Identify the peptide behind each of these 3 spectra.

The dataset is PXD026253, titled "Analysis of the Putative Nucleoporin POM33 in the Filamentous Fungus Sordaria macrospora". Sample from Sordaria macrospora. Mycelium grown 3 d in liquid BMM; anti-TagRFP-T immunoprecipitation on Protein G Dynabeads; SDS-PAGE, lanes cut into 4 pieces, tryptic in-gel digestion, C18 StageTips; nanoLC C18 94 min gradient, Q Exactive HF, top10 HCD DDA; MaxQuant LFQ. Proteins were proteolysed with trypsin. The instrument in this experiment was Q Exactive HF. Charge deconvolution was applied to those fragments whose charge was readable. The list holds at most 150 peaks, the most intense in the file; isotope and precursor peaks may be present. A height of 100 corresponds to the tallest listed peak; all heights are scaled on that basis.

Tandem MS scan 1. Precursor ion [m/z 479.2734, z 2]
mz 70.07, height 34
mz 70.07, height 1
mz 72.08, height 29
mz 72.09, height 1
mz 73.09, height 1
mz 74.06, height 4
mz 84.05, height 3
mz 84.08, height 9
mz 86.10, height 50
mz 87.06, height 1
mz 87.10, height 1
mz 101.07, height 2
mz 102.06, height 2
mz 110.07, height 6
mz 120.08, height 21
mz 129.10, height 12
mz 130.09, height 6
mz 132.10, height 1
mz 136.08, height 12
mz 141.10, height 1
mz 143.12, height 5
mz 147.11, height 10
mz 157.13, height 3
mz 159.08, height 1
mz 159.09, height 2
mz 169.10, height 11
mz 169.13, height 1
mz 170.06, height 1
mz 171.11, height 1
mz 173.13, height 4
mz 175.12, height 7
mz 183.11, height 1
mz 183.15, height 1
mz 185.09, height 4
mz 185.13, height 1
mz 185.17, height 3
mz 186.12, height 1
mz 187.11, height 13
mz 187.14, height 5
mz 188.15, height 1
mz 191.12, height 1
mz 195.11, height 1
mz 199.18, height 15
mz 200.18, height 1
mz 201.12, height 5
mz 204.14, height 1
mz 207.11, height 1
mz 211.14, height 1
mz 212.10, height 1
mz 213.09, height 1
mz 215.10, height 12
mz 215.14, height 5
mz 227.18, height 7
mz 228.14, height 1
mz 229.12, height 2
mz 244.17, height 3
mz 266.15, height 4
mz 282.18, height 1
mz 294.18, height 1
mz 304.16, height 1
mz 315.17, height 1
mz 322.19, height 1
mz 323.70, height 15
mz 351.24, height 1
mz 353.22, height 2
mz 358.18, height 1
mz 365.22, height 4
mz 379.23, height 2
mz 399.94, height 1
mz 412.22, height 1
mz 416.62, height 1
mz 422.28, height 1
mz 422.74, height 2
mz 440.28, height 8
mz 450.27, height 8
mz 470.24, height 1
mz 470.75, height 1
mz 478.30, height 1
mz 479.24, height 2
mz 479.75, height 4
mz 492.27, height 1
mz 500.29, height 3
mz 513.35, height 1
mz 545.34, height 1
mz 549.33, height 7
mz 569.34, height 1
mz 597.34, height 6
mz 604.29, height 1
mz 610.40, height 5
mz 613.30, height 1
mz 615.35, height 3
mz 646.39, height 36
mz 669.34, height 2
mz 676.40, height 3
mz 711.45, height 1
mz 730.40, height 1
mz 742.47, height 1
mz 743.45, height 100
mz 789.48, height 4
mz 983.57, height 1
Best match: VDPPALAFK
Assignment confidence: 99%
Other contenders: none close
Formula: C46H72N10O12
Fragment annotation:
| m/z | ion |
|---|---|
| 70.07 | imm P |
| 72.08 | imm V |
| 73.09 | imm V isotope |
| 84.08 | imm K-NH3 |
| 86.10 | imm L/I |
| 87.10 | imm L/I isotope |
| 120.08 | imm F |
| 129.10 | y1-H2O |
| 130.09 | y1-NH3 |
| 141.10 | PA-CO internal |
| 147.11 | y1 |
| 157.13 | AL-CO internal |
| 169.10 | PA internal |
| 185.09 | DP-CO internal |
| 185.13 | AL internal |
| 187.11 | a2 |
| 195.11 | PP internal |
| 213.09 | DP internal |
| 215.10 | b2 |
| 266.15 | PPA internal |
| 282.18 | PAL internal |
| 294.18 | y2 |
| 323.70 | y6^2+ |
| 353.22 | PALA internal |
| 365.22 | y3 |
| 379.23 | PPAL internal |
| 450.27 | PPALA internal |
| 500.29 | PALAF internal |
| 549.33 | y5 |
| 646.39 | y6 |
| 743.45 | y7 |

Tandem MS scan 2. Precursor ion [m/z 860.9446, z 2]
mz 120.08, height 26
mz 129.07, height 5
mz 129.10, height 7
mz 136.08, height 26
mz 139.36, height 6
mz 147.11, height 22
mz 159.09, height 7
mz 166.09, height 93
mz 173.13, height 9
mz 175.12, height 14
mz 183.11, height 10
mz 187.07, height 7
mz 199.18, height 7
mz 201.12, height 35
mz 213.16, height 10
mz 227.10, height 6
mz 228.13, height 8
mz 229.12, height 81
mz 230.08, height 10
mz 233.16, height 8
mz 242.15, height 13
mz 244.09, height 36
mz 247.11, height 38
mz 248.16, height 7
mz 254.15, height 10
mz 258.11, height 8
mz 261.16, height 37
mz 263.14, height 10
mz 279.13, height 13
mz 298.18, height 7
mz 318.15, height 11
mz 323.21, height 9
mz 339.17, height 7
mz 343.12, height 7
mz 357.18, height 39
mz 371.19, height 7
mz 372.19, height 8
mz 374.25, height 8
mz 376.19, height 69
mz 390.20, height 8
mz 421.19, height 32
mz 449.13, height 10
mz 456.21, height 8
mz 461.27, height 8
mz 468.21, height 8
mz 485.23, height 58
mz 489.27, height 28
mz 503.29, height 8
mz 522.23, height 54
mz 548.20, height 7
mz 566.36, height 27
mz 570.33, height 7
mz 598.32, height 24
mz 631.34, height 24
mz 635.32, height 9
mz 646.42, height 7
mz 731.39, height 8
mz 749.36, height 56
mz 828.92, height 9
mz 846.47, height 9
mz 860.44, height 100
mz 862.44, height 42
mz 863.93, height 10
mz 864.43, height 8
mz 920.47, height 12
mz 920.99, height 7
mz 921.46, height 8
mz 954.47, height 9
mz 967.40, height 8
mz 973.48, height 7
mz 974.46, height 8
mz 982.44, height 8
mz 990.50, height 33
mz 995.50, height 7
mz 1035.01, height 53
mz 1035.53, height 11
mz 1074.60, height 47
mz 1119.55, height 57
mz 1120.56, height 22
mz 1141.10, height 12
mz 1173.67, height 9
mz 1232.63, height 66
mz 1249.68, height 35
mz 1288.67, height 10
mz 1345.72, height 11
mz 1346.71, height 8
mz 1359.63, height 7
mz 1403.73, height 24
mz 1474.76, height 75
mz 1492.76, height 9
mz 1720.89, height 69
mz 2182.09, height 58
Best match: VEFLLEQINITC[+57.0215]NK
Assignment confidence: 90%
Other contenders: none close
Formula: C76H125N19O24S
Fragment annotation:
| m/z | ion |
|---|---|
| 120.08 | imm F |
| 129.10 | y1-H2O |
| 147.11 | y1 |
| 201.12 | a2 |
| 229.12 | b2 |
| 261.16 | y2 |
| 371.19 | LEQ internal |
| 372.19 | EFL-H2O internal |
| 376.19 | b3 |
| 390.20 | EFL internal |
| 421.19 | y3 |
| 461.27 | a4 |
| 485.23 | EQIN internal |
| 489.27 | b4 |
| 503.29 | EFLL internal |
| 522.23 | y4 |
| 635.32 | y5 |
| 731.39 | b6 |
| 749.36 | y6 |
| 973.48 | y8-NH3 |
| 990.50 | y8 |
| 1119.55 | y9 |
| 1232.63 | y10 |
| 1345.72 | y11 |
| 1474.76 | y12-H2O |
| 1492.76 | y12 |
| 1720.89 | parent |

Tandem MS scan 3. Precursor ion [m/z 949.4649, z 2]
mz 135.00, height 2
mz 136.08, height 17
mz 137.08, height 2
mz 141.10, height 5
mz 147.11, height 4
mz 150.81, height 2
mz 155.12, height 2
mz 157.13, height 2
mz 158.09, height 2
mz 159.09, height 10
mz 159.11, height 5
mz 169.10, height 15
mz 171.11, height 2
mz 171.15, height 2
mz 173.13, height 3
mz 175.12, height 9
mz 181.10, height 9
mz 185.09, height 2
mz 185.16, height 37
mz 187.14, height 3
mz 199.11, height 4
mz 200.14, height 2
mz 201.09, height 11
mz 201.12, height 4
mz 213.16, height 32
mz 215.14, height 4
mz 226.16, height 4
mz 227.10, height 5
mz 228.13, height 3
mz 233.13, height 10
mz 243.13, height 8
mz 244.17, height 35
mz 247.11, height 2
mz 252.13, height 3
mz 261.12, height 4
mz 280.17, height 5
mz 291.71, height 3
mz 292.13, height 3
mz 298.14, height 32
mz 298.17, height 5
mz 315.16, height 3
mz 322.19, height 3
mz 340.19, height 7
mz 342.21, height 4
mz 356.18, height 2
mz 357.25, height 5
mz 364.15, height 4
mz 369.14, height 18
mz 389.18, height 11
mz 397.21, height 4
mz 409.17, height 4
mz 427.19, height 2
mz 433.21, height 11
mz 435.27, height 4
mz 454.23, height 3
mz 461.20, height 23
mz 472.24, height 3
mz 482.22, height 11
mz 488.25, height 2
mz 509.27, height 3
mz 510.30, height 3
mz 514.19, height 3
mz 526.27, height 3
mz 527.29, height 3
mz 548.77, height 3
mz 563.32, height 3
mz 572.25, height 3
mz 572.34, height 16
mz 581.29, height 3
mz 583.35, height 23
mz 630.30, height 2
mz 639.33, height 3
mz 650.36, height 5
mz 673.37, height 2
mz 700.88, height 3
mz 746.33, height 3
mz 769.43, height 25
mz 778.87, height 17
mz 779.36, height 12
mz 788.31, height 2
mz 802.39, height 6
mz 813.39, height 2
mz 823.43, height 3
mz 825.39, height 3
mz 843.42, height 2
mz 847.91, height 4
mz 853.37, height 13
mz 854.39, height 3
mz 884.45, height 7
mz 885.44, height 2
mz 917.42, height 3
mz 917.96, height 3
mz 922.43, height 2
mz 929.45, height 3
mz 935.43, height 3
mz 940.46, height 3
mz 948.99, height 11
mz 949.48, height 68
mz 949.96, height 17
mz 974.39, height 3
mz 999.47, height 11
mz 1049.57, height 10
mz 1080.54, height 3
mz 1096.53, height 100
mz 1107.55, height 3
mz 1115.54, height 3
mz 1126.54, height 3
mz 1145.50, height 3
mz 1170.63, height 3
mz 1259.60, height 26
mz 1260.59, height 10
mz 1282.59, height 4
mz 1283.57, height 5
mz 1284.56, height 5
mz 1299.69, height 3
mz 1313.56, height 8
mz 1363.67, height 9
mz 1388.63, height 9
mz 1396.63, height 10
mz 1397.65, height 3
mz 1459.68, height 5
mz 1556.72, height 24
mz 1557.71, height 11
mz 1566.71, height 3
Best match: VLEPAEYPDDWPELPK
Assignment confidence: 99%
Other contenders: none close
Formula: C89H128N18O28
Fragment annotation:
| m/z | ion |
|---|---|
| 136.08 | imm Y |
| 137.08 | imm Y isotope |
| 141.10 | PA-CO internal |
| 147.11 | y1 |
| 159.09 | imm W |
| 169.10 | PA internal |
| 185.16 | a2 |
| 199.11 | EP-CO internal |
| 201.09 | AE internal |
| 213.16 | b2 |
| 215.14 | LE-CO internal |
| 226.16 | y2-H2O |
| 227.10 | EP internal |
| 233.13 | YP-CO internal |
| 243.13 | LE internal |
| 244.17 | y2 |
| 261.12 | YP internal |
| 298.14 | EPA internal |
| 340.19 | LEP internal |
| 342.21 | b3 |
| 357.25 | y3 |
| 364.15 | AEY internal |
| 461.20 | PAEY internal |
| 510.30 | b5 |
| 514.19 | PDDW internal |
| 526.27 | WPEL internal |
| 548.77 | y9^2+ |
| 583.35 | y5 |
| 630.30 | y10^2+ |
| 639.33 | b6 |
| 769.43 | y6 |
| 778.87 | y13^2+ |
| 779.36 | y13^2+ isotope |
| 802.39 | b7 |
| 884.45 | y7 |
| 940.46 | parent-H2O^2+ |
| 999.47 | y8 |
| 1096.53 | y9 |
| 1259.60 | y10 |
| 1388.63 | y11 |
| 1459.68 | y12 |
| 1556.72 | y13 |